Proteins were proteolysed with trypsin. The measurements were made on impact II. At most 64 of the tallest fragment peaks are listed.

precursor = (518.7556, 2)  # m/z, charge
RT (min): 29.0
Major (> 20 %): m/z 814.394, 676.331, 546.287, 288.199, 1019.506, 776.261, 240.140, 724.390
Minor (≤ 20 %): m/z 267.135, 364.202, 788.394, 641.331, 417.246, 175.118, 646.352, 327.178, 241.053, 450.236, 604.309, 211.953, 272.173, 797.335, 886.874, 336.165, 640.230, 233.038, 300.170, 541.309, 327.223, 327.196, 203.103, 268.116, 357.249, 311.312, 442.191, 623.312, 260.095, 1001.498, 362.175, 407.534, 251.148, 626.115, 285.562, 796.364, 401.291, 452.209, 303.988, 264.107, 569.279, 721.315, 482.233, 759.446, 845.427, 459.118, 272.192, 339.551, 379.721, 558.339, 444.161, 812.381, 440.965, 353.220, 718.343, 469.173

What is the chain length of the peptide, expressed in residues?
It has 8 residues.

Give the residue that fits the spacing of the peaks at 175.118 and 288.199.
The gap amounts to 113.081; the matching residue is leucine or isoleucine (L/I) at residue mass 113.084.

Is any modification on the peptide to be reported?
Modifications to report: none.

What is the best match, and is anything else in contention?
NQTFEELR (fairly high)

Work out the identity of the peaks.
  175.118 y1
  288.199 y2
  417.246 y3
  546.287 y4
  676.331 y5-NH3

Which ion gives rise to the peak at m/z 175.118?
m/z 175.118 is assigned as y1, that is, the last residue (R), charge 1+.

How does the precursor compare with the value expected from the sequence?
The m/z should be 518.7565 in theory, so the error is -1.8 ppm.

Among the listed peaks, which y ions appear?
y1, y2, y3 and y4.

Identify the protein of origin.
Signal transducer and activator of transcription 5A (Stat5a, Q62771), residues 145 to 152 (not unique: other genes encoding it, 1).